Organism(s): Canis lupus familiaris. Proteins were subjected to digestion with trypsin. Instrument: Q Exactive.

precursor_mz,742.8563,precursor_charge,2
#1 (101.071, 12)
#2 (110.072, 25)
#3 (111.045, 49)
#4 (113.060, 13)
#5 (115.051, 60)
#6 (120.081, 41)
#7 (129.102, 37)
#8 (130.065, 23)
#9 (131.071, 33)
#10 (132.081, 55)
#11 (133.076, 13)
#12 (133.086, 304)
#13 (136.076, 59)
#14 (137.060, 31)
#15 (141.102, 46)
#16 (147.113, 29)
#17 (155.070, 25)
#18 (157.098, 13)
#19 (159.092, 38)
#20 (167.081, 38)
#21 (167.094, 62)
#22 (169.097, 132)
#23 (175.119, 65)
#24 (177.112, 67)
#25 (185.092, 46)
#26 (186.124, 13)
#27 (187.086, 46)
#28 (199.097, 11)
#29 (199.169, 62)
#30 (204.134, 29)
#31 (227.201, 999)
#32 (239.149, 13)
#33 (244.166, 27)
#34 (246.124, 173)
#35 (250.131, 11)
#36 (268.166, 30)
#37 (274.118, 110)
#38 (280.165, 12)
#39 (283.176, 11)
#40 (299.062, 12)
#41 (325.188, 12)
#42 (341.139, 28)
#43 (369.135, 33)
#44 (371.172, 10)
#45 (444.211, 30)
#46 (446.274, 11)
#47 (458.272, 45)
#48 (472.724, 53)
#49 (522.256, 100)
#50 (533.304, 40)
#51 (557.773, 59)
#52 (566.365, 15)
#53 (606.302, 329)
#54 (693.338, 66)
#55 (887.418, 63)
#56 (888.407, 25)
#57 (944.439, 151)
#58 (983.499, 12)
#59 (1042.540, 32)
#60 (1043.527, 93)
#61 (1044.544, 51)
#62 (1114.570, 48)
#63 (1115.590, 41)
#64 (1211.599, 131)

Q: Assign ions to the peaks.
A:
175.119  y1 +R
446.274  y4 +SAL
533.304  y5 +S
693.338  y6 +C[+57.0215]
887.418  y7 +H[+57.0215]
444.211  y7(2+)
944.439  y8 +G
472.724  y8(2+)
522.256  y9(2+) +V
557.773  y10(2+) +A
1211.599  y11 +P
606.302  y11(2+)
274.118  b2 +SW
371.172  b3 +P
246.124  a2
268.166  int PAV
325.188  int PAVG
110.072  H immonium
159.092  W immonium

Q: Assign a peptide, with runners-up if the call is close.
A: SWPAVGH[+57.0215]C[+57.0215]SSALR
P(correct): 90%

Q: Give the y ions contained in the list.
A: y1, y4, y5, y6, y7, y8, y9, y10 and y11.